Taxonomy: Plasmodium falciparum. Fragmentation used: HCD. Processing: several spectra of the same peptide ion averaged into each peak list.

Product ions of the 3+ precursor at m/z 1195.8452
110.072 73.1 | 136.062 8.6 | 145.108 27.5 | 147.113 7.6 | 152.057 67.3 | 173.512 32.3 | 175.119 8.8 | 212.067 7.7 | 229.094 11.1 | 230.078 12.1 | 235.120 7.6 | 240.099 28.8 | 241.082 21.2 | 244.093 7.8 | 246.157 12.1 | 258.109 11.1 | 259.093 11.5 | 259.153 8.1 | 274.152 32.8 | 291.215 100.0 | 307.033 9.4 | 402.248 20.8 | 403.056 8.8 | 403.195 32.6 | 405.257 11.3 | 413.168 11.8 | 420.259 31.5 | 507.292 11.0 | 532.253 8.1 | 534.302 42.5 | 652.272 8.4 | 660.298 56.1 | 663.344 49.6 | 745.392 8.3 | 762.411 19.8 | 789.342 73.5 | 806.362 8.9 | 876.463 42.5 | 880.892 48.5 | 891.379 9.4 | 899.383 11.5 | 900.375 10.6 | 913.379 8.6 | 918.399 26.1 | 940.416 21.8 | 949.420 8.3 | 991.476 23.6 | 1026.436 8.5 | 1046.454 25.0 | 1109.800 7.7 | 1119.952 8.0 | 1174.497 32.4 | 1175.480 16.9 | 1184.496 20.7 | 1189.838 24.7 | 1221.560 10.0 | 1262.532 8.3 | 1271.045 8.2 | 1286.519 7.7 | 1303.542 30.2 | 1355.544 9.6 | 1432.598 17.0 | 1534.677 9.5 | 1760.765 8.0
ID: (itraq4)-EEQEEQQEEQQEHPEGEQNDDNVENEK(itraq4) - 99%
Modified residues: an iTRAQ 4-plex tag on the N-terminus and an iTRAQ 4-plex tag on K27
Chemical formula: C137[13C]6H217N41[15N]2O65
Monoisotopic mass: 3584.5139 Da
Explained intensity: 74%
Order not shown by the fragments: Q3-E4, Q10-E12, P14-E15, G16-D20
Marked peaks: 291.215 = y_1; 420.259 = y_2; 534.302 = y_3; 663.344 = y_4; 762.411 = y_5; 876.463 = y_6; 991.476 = y_7; 1534.677 = y_12; 1760.765 = y_14; 880.892 = y_14^2+; 949.420 = y_15^2+; 1271.045 = y_20^2+; 274.152 = b_1; 403.195 = b_2; 660.298 = b_4; 789.342 = b_5; 1174.497 = b_8; 1303.542 = b_9; 913.379 = b_13^2+; 1026.436 = b_15^2+; 1355.544 = b_21^2+; 402.248 = y_2-H2O; 745.392 = y_5-NH3; 940.416 = y_15-H2O^2+; 1262.532 = y_20-NH3^2+; 899.383 = b_6-H2O; 900.375 = b_6-NH3; 1286.519 = b_9-NH3; 246.157 = a_1; 1189.838 = precursor-H2O^3+; 230.078 = internal-ND; 235.120 = internal-HP; 240.099 = internal-EQ-H2O; 241.082 = internal-EE-H2O; 244.093 = internal-EN; 258.109 = internal-EQ; 259.093 = internal-EE; 413.168 = internal-PEGE; 110.072 = immonium H; 145.108 = tag ion